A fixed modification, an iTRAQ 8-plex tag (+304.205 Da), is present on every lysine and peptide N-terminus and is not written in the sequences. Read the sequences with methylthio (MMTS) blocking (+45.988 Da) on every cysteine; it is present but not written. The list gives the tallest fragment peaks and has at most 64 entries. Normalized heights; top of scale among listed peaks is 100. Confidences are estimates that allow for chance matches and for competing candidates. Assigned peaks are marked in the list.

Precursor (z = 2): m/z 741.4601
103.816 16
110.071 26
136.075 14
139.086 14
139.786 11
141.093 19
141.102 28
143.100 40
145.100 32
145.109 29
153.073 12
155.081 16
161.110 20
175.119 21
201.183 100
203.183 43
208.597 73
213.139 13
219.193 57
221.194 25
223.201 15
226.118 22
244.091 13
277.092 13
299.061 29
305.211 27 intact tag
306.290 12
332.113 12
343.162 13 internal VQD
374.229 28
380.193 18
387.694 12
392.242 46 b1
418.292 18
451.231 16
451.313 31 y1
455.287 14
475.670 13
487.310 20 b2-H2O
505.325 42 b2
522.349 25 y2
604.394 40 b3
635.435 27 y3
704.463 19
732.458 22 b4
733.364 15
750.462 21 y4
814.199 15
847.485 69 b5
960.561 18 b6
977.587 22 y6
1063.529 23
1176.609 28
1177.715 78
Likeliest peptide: SIVQDIAK (confidence 99%)
Modifications: only the fixed ones; Formula: C52[13C]14H116N16[15N]2O19; Precursor mass error: -1.2 ppm; Share of listed intensity explained: 29%; Bond coverage: 7 of 7; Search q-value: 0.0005

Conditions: Species sampled: Triticum aestivum. Flag leaf protein extracted in SDS buffer, chloroform/methanol precipitated, trypsin digested, reduced/alkylated (TCEP/MMTS), iTRAQ 8-plex labelled and pooled; high-pH C18 fractionation into 12 fractions; nanoLC C18 on Q Exactive HF, data-dependent MS/MS. Conditions of this sample: strain: near-isogenic line pair qDSI.4B.1-8; material: flag leaf; time: 7 days after anthesis; fraction: 8. Cleaved with trypsin. The instrument was Q Exactive HF.